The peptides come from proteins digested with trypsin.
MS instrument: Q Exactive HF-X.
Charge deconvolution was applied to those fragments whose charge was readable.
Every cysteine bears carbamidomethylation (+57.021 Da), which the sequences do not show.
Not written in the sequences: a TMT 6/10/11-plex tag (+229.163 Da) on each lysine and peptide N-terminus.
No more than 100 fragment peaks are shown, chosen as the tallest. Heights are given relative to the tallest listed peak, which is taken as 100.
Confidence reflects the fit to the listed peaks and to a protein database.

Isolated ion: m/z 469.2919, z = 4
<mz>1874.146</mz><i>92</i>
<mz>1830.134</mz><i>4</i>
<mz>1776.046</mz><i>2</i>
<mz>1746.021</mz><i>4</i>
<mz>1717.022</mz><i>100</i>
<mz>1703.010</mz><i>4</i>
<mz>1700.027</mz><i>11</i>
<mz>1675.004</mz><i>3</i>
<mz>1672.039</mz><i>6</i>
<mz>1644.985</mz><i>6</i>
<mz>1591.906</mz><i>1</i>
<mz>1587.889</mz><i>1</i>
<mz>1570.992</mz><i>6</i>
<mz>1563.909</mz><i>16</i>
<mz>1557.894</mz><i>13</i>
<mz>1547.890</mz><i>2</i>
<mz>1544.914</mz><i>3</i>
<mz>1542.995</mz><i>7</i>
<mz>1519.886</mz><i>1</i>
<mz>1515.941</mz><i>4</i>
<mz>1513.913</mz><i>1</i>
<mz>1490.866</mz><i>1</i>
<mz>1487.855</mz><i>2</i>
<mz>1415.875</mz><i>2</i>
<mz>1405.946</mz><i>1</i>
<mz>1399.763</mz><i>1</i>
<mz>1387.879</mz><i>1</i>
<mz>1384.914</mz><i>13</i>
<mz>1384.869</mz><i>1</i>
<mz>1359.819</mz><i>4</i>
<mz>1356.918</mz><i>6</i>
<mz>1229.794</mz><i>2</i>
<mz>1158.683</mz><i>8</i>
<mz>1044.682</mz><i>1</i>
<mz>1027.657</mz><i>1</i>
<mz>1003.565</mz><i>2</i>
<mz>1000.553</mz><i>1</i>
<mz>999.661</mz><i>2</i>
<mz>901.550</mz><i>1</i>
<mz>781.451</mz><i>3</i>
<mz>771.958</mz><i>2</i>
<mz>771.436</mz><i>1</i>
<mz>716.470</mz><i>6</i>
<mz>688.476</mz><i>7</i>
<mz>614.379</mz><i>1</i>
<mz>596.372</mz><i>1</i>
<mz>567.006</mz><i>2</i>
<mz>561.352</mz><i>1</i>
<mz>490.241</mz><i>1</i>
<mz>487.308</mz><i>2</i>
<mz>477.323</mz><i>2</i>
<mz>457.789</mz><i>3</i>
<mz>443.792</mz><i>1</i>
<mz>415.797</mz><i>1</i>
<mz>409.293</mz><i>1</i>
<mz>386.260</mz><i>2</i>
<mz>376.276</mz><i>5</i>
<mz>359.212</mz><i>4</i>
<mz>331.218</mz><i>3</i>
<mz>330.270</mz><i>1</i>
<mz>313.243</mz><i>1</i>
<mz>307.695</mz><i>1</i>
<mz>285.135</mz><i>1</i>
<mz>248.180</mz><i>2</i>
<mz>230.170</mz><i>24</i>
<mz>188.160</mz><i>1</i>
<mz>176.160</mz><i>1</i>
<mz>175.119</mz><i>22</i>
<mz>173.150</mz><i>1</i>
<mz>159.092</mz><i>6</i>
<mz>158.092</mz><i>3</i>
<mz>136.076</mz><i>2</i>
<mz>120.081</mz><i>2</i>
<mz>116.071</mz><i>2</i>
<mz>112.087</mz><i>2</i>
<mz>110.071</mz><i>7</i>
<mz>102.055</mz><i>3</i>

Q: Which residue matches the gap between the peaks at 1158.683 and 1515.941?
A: The spacing comes out at 357.258. That corresponds to lysine (K) with a TMT 6/10/11-plex tag, residue mass 357.258.

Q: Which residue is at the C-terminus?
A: Arginine, R.

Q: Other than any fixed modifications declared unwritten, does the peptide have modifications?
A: No modification to report.

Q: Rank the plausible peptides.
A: EKPTIKWER, 0.99

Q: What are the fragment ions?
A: 102.055: imm(E), 112.087: imm(R-NH3), 158.092: y1-NH3, 159.092: imm(W), 175.119: y1, 230.170: tag ion, 331.218: a1, 359.212: b1, 457.789: b4++, 490.241: y3, 688.476: a2, 716.470: b2, 999.661: a5, 1027.657: b5, 1158.683: y7, 1356.918: a6, 1384.914: b6, 1515.941: y8, 1542.995: a7, 1570.992: b7, 1672.039: a8, 1700.027: b8, 1874.146: precursor

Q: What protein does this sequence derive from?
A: Inactive tyrosine-protein kinase 7 (PTK7, Q13308), residues 530 to 538.